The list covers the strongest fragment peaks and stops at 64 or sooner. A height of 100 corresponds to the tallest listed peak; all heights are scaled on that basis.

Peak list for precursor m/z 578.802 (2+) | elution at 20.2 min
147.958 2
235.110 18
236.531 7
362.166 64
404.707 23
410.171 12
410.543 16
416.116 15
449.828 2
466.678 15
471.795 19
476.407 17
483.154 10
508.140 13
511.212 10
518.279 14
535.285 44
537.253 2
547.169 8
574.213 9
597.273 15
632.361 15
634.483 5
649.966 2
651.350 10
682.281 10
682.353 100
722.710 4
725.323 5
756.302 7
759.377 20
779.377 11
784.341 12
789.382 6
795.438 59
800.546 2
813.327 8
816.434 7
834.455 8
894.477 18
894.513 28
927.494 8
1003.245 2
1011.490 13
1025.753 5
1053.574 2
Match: FDVIFGPAYK, 90%
PTMs: none; Formula: C58H81N11O14; Calculated monoisotopic mass: 1155.5964 Da; Explained intensity: 44%; Cleavages seen: 4 of 9; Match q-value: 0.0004
Annotation:
  682.353 y6
  362.166 b3
  795.438 y7
  535.285 y5
  894.513 y8
  235.110 a2

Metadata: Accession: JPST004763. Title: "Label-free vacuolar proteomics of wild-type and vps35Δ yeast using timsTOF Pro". The sample is from Saccharomyces cerevisiae. Conditions of this sample: strain: BY4741; material: isolated vacuoles; genotype: wild type; time: stationary phase. The digesting enzyme was trypsin. Note that the instrument was timsTOF Pro.